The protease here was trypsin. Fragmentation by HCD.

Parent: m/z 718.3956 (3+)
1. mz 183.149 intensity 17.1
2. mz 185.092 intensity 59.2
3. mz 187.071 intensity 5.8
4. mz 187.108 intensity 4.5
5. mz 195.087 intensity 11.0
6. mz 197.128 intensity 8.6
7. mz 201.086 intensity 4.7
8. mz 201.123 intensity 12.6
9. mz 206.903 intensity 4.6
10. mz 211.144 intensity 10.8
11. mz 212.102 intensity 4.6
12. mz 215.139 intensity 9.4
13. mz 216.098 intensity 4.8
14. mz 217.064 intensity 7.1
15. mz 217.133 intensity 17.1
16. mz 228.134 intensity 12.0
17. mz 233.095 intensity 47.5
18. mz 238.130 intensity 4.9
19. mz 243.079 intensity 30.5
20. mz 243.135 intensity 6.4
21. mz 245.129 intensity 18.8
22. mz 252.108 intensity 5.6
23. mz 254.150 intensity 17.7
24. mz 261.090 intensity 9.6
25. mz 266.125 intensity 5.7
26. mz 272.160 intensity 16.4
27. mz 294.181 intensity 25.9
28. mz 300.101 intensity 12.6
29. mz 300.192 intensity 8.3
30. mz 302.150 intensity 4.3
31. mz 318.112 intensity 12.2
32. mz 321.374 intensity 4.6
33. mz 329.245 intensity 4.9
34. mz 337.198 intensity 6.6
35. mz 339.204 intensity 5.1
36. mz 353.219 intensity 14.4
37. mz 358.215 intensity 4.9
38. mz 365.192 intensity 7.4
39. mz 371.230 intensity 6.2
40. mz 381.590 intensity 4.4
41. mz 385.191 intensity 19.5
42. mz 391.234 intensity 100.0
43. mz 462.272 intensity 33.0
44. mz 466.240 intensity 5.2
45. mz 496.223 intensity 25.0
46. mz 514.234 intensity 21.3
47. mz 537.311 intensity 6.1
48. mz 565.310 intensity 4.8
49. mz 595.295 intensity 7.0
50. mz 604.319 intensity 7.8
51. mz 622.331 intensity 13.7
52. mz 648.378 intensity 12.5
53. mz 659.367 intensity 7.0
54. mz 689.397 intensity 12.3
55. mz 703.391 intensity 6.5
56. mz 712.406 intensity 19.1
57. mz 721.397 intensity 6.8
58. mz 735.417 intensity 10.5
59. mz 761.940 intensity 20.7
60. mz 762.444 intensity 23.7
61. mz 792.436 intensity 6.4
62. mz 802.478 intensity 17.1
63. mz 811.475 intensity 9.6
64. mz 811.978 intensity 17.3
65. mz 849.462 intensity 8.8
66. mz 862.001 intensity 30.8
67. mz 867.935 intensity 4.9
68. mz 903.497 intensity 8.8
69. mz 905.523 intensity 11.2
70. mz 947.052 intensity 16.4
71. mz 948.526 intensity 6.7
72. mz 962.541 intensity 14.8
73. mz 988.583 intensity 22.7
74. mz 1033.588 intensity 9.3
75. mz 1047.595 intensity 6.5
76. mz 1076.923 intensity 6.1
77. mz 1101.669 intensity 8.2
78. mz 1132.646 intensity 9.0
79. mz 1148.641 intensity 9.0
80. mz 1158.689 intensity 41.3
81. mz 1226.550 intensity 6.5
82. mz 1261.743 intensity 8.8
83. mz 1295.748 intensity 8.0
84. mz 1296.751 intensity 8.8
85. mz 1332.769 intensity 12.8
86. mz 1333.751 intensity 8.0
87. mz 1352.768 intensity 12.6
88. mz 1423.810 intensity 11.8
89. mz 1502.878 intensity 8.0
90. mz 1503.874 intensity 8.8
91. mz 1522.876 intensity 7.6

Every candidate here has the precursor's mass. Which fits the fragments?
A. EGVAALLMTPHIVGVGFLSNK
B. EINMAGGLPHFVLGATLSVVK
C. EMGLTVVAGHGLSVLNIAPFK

The answer is C. Count of matched b and y ions: 3 for A, 1 for B and 20 for C.

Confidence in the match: very strong
What each peak is:
  187.108 internal-SV
  195.087 internal-GH
  197.128 internal-LT-H2O
  201.123 internal-TV
  215.139 internal-LT
  217.133 internal-PF-CO
  228.134 internal-LN
  233.095 a2
  243.079 b2-H2O
  245.129 internal-PF
  252.108 internal-GHG
  254.150 internal-GLT-H2O
  261.090 b2
  266.125 internal-AGH
  272.160 internal-GLT
  294.181 y2
  300.101 b3-H2O
  300.192 internal-TVV
  318.112 b3
  365.192 internal-VAGH
  371.230 internal-GLTV
  391.234 y3
  462.272 y4
  514.234 b5-H2O
  648.378 y12(2+)
  689.397 y6
  712.406 y14(2+)
  761.940 y15(2+)
  762.444 y15(2+) 13C
  802.478 y7
  811.475 y16(2+)
  811.978 y16(2+) 13C
  862.001 y17(2+)
  947.052 y19(2+)
  988.583 y9
  1101.669 y10
  1158.689 y11
  1295.748 y12
  1296.751 y12 13C
  1352.768 y13
  1423.810 y14
  1522.876 y15